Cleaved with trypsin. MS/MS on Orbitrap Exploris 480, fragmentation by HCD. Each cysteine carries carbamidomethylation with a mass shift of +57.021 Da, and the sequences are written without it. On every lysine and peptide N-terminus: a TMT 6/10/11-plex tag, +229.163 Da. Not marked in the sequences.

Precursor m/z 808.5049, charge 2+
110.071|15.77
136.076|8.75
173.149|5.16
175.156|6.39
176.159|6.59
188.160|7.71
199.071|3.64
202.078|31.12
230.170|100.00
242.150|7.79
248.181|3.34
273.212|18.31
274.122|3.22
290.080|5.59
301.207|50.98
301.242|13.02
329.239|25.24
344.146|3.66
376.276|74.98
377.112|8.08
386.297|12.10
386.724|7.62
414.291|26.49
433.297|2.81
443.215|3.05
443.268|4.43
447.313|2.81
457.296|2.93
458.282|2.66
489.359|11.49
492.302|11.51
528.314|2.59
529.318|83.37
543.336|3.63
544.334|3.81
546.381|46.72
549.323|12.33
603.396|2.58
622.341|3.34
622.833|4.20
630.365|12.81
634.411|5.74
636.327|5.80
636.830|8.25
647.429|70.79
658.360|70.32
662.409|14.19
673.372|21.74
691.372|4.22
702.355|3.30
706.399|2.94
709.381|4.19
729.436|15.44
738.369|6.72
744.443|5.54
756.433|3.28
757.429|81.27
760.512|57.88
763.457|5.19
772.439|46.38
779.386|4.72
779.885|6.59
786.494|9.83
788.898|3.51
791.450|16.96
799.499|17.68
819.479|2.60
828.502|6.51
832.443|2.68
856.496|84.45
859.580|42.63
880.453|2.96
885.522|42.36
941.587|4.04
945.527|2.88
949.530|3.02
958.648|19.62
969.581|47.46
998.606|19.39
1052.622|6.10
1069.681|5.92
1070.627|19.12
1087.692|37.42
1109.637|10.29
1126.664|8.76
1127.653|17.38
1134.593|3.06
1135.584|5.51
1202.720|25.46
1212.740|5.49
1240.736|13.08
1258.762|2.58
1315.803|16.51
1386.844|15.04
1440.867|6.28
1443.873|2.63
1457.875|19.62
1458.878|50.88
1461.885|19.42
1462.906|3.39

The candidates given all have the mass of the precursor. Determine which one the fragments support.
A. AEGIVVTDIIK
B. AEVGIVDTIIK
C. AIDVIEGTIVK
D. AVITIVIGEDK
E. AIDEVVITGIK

Candidate E: AIDEVVITGIK.

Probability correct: 99%
Annotation: {"230.170": "tag ion", "273.212": "a1", "301.207": "b1", "344.146": "DEV internal", "376.276": "y1", "386.297": "a2", "414.291": "b2", "443.215": "DEVV internal", "489.359": "y2", "529.318": "b3", "546.381": "y3", "630.365": "a4", "647.429": "y4", "658.360": "b4", "729.436": "a5", "757.429": "b5", "760.512": "y5", "799.499": "precursor-H2O^2+", "828.502": "a6", "856.496": "b6", "859.580": "y6", "941.587": "a7", "958.648": "y7", "969.581": "b7", "1052.622": "b8-H2O", "1069.681": "y8-H2O", "1070.627": "b8", "1087.692": "y8", "1109.637": "b9-H2O", "1127.653": "b9", "1202.720": "y9", "1212.740": "a10", "1240.736": "b10", "1315.803": "y10"}